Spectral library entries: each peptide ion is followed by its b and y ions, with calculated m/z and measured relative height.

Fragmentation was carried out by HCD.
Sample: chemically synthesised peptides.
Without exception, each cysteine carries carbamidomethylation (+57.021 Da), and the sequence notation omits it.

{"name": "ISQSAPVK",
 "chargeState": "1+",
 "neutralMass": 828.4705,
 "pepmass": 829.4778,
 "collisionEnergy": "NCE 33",
 "peaks": [[147.113,14,"y1"],[201.123,1,"b2"],[246.181,5,"y2"],[329.182,2,"b3"],[343.234,100,"y3"],[414.271,20,"y4"],[416.214,5,"b4"],[487.251,6,"b5"],[501.303,11,"y5"],[629.362,5,"y6"],[683.372,2,"b7"],[716.394,8,"y7"]]}

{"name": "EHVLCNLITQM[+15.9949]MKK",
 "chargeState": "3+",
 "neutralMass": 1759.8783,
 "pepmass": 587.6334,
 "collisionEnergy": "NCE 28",
 "peaks": [[147.113,28,"y1"],[240.134,10,"b4^2"],[267.109,34,"b2"],[275.208,3,"y2"],[366.177,17,"b3"],[377.171,10,"b6^2"],[391.699,14,"y6^2"],[433.713,10,"b7^2"],[448.241,7,"y7^2"],[479.261,10,"b4"],[553.284,14,"y4"],[639.292,10,"b5"],[641.819,21,"y10^2"],[678.326,66,"b11^2"],[681.342,14,"y5"],[698.361,24,"y11^2"],[747.896,41,"y12^2"],[753.335,59,"b6"],[782.390,100,"y6"],[816.425,10,"y13^2"],[866.419,38,"b7"],[895.474,41,"y7"],[979.503,3,"b8"],[1008.558,7,"y8"]]}

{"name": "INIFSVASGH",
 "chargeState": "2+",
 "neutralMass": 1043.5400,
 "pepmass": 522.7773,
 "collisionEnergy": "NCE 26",
 "peaks": [[156.077,10,"y1"],[213.098,6,"y2"],[228.134,100,"b2"],[300.130,12,"y3"],[341.218,31,"b3"],[352.672,1,"y7^2"],[371.167,21,"y4"],[409.214,4,"y8^2"],[466.235,3,"y9^2"],[470.236,17,"y5"],[488.287,4,"b4"],[557.268,66,"y6"],[575.319,2,"b5"],[674.387,1,"b6"],[704.336,100,"y7"],[817.420,67,"y8"],[931.463,21,"y9"]]}

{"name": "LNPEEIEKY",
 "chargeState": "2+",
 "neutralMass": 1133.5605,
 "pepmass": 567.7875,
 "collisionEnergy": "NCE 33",
 "peaks": [[182.081,28,"y1"],[228.134,44,"b2"],[310.176,22,"y2"],[439.219,15,"y3"],[454.230,83,"b4"],[552.303,10,"y4"],[583.272,3,"b5"],[681.345,22,"y5"],[810.388,16,"y6"],[907.441,100,"y7"],[1021.484,6,"y8"]]}

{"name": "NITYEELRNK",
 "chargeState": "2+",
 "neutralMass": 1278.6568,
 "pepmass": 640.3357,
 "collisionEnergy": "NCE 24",
 "peaks": [[147.113,4,"y1"],[228.134,53,"b2"],[261.156,7,"y2"],[329.182,18,"b3"],[417.257,8,"y3"],[476.248,6,"y7^2"],[492.245,2,"b4"],[526.772,81,"y8^2"],[530.341,11,"y4"],[583.314,16,"y9^2"],[621.288,4,"b5"],[659.383,17,"y5"],[750.330,4,"b6"],[788.426,26,"y6"],[951.489,45,"y7"],[1019.516,7,"b8"],[1052.537,100,"y8"],[1133.559,5,"b9"]]}

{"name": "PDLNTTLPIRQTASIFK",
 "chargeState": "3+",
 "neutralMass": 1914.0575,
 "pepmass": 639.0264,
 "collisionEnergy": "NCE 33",
 "peaks": [[147.113,35,"y1"],[213.087,100,"b2"],[294.181,62,"y2"],[326.171,23,"b3"],[407.265,7,"y3"],[440.214,12,"b4"],[494.297,7,"y4"],[541.262,2,"b5"],[565.334,4,"y5"],[580.843,27,"y10^2"],[637.385,13,"y11^2"],[642.309,1,"b6"],[687.909,22,"y12^2"],[711.391,1,"b13^2"],[738.433,33,"y13^2"],[754.907,5,"b14^2"],[755.393,8,"b7"],[794.441,1,"y7"],[795.454,51,"y14^2"],[851.996,45,"y15^2"],[909.510,50,"y16^2"],[950.542,4,"y8"],[1063.626,1,"y9"],[1160.679,26,"y10"],[1273.763,3,"y11"],[1374.810,1,"y12"]]}

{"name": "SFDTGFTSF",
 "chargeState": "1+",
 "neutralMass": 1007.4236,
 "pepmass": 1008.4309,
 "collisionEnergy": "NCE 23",
 "peaks": [[253.118,9,"y2"],[451.182,9,"b4"],[501.234,22,"y4"],[508.204,24,"b5"],[558.256,13,"y5"],[655.272,82,"b6"],[659.304,26,"y6"],[756.320,100,"b7"],[774.330,16,"y7"],[843.352,52,"b8"]]}

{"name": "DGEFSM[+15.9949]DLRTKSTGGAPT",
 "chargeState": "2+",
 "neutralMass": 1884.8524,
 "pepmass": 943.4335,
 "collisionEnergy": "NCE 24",
 "peaks": [[217.118,100,"y2"],[302.098,17,"b3"],[792.888,17,"y15^2"],[835.378,83,"b16^2"],[885.920,50,"y17^2"],[1669.749,17,"b16"]]}